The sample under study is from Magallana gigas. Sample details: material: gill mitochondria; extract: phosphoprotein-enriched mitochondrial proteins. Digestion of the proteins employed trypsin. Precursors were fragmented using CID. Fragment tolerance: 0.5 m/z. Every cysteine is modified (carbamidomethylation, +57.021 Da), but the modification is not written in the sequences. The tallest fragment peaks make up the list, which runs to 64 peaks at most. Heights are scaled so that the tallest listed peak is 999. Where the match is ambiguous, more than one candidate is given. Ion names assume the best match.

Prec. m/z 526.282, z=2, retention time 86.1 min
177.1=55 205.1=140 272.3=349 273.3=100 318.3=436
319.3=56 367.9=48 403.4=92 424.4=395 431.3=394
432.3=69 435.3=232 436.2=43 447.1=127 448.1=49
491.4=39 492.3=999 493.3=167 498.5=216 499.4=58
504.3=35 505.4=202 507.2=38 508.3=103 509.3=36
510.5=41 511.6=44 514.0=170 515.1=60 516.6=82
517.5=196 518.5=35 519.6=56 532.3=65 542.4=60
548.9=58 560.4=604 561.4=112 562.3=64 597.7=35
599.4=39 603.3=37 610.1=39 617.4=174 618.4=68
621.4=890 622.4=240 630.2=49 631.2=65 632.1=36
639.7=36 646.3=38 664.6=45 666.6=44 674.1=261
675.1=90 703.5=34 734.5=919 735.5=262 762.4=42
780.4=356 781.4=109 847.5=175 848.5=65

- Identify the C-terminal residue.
  That is arginine (R).

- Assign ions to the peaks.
  272.3: y2 +PR; 435.3: y3 +Y; 492.3: y4 +G; 621.4: y5 +E; 734.5: y6 +I; 847.5: y7 +I; 424.4: y7²⁺; 205.1: b2 +GF; 318.3: b3 +I; 431.3: b4 +I; 560.4: b5 +E; 617.4: b6 +G; 780.4: b7 +Y; 603.3: y5-H2O; 542.4: b5-H2O; 599.4: b6-H2O; 762.4: b7-H2O; 177.1: a2; 403.4: a4; 517.5: precursor-H2O²⁺; 432.3: b4 isotope; 436.2: y3 isotope; 493.3: y4 isotope; 561.4: b5 isotope; 618.4: b6 isotope; 622.4: y5 isotope; 735.5: y6 isotope; 781.4: b7 isotope; 848.5: y7 isotope

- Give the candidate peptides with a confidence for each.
  1. GFIIEGYPR, 99%

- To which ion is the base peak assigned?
  At m/z 492.3: y4, corresponding to the last 4 residues (GYPR), charge 1+.

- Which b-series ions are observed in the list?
  b2, b3, b4, b5, b6 and b7.

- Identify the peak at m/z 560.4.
  m/z 560.4 represents b5, namely the first 5 residues (GFIIE), charge 1+.